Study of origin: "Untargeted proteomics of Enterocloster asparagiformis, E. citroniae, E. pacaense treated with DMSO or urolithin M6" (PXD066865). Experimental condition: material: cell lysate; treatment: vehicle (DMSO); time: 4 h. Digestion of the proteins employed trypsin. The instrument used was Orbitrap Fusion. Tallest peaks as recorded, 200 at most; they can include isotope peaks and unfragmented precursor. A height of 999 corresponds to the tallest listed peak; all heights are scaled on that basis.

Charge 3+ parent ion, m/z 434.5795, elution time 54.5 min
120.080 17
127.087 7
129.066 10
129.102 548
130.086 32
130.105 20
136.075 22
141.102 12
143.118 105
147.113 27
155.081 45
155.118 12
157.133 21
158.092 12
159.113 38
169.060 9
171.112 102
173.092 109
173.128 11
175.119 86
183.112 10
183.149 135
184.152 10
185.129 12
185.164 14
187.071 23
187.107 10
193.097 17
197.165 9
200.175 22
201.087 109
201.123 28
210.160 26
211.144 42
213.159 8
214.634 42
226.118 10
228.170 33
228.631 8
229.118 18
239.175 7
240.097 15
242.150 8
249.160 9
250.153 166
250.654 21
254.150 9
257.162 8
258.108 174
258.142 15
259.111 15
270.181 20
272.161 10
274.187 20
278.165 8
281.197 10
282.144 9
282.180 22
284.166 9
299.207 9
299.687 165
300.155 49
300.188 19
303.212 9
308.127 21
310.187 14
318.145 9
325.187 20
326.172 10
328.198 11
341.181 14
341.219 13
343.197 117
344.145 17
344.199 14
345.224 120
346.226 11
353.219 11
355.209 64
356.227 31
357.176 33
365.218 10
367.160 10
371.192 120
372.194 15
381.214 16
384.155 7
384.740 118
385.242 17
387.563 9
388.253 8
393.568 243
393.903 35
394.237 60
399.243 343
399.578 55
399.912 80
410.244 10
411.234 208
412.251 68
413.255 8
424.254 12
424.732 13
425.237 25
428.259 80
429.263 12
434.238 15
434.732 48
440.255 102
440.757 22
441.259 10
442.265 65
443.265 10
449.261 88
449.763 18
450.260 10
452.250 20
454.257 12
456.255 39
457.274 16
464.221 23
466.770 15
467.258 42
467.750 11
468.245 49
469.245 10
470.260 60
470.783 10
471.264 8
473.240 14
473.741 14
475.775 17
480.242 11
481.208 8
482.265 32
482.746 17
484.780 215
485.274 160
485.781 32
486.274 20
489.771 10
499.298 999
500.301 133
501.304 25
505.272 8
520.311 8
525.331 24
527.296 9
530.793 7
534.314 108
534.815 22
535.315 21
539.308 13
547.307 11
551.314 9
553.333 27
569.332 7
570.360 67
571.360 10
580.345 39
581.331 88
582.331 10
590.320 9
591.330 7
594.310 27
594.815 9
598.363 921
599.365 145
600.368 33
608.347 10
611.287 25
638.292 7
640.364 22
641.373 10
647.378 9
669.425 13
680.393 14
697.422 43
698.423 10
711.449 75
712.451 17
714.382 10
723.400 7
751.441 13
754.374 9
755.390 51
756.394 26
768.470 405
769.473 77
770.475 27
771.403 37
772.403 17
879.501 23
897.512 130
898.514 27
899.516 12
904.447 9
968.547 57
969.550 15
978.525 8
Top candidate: unknown
Observed mass: 1300.717 Da